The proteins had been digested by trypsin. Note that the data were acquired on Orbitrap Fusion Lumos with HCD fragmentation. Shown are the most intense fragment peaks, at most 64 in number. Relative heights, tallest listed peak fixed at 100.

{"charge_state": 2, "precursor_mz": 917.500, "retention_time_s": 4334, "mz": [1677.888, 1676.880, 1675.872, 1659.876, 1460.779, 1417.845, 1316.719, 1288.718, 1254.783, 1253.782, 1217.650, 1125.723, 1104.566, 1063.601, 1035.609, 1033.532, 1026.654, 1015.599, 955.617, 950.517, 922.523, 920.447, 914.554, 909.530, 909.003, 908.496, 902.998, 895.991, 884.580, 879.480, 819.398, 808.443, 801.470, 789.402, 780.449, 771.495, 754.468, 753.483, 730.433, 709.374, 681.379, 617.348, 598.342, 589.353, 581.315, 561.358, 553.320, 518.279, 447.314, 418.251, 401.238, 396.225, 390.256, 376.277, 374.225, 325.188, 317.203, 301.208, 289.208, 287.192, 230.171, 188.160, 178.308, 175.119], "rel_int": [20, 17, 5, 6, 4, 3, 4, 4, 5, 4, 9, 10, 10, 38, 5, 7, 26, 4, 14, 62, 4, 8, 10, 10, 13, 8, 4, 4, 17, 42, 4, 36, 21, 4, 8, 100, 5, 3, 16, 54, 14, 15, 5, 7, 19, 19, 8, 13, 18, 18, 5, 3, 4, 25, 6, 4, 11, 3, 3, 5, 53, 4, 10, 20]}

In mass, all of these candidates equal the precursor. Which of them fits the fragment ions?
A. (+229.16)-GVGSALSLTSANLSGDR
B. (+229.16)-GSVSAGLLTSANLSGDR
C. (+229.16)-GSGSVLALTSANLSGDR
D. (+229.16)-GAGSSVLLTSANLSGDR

Choice C, (+229.16)-GSGSVLALTSANLSGDR. Matching b and y ions: 9 for A, 11 for B, 17 for C and 9 for D.

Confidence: 0.99
Peak labels:
y1 175.12
y8 819.40
y9 920.45
y10 1033.53
y11 1104.57
y12 1217.65
y13 1316.72
y15 1460.78
b1 287.19
b2 374.23
b4 518.28
b5 617.35
b6 730.43
b7 801.47
b8 914.55
b9 1015.60
b16 1659.88
a5 589.35
p-18^2 908.50
tag ion 230.17
p-18^2 isotope 909.00
Likely also present: (+229.16)-STYQVAALPLNAK(+229.16), 2+, precursor 917.55. Ions: y1 376.28, b2 418.25, y2 447.31, y3 561.36, b3 581.32, b4 709.37, y5 771.50, b5 808.44, b6 879.48, y6 884.58, b7 950.52, y7 955.62, y8 1026.65, b8 1063.60, y9 1125.72, y10 1253.78